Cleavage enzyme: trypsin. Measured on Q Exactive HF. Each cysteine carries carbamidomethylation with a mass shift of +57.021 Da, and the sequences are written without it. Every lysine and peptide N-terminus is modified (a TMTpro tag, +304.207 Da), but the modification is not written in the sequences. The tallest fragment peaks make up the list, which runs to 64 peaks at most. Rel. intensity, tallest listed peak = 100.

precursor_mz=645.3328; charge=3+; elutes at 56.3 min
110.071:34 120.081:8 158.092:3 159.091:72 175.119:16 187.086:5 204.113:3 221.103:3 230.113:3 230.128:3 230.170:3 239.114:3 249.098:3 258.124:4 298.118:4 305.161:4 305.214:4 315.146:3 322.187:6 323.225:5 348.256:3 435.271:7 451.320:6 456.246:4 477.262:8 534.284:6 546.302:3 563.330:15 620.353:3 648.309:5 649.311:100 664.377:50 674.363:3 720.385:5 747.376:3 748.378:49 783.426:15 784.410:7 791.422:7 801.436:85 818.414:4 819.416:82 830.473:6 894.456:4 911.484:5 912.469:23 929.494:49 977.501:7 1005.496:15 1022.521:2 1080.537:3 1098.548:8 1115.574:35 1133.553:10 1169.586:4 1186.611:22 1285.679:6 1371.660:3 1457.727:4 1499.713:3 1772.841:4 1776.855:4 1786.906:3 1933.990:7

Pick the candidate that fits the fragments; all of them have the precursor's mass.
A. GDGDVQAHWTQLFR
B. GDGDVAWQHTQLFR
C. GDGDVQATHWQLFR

Choice B (GDGDVAWQHTQLFR).

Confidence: confident, 99%
Assigned peaks: 649.311 [b4], 801.436 [y6], 819.416 [b6], 159.091 [Imm-W], 664.377 [y5], 929.494 [y7], 748.378 [b5], 1115.574 [y8], 110.071 [Imm-H], 912.469 [y7-NH3], 1186.611 [y9], 175.119 [y1], 1005.496 [b7], 783.426 [y6-H2O], 563.330 [y4], 1133.553 [b8], 1098.548 [y8-NH3], 120.081 [Imm-F], 477.262 [b2], 1933.990 [precursor], 435.271 [y3], 791.422 [a6], 784.410 [y6-NH3], 977.501 [a7], 322.187 [y2], 534.284 [b3], 1285.679 [y10], 720.385 [a5], 911.484 [y7-H2O], 456.246 [y7-H2O²⁺], 1457.727 [y12], 1169.586 [y9-NH3], 305.161 [y2-NH3], 258.124 [internal-AW], 305.214 [tag ion], 221.103 [internal-HT-H2O], 158.092 [y1-NH3], 546.302 [y4-NH3], 230.113 [internal-TQ], 239.114 [internal-HT], 315.146 [internal-WQ], 230.128 [internal-AW-CO], 1499.713 [b11], 1371.660 [b10]